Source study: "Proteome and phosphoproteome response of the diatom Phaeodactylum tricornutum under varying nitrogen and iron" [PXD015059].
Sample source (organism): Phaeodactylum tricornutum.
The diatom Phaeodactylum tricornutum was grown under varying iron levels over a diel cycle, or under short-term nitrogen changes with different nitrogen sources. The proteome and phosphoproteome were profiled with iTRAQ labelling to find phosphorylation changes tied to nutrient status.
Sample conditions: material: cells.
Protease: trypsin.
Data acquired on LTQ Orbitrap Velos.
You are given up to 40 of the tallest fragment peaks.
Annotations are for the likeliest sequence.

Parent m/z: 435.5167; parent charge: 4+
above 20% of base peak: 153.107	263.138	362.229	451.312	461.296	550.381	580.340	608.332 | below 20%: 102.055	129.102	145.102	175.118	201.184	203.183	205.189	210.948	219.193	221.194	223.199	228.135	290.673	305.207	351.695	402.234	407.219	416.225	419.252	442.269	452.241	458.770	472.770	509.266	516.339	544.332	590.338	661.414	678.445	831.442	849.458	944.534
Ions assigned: 451.312 (y1 +K[iTRAQ8plex]) | 550.381 (y2 +V) | 678.445 (y3 +Q) | 362.229 (b1 +[iTRAQ8plex]-G) | 461.296 (b2 +V) | 590.338 (b3 +E) | 849.458 (b6 +TGT) | 661.414 (y3-17) | 831.442 (b6-18) | 944.534 (b7-18) | 102.055 (imm(E)) | 305.207 (tag ion)
Putative peptide: [iTRAQ8plex]-GVETGTLVQVK[iTRAQ8plex], probability 99%
PTMs: an iTRAQ 8-plex tag on the N-terminus and an iTRAQ 8-plex tag on K11; Monoisotopic mass: 1738.0450 Da; Share of listed intensity explained: 38%; Bonds covered: 7 of 10; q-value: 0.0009; Source protein: H15 domain-containing protein (PTTT1_LOCUS48566, A0A8J9X8E8); Position in protein: 15-25; Species: Phaeodactylum tricornutum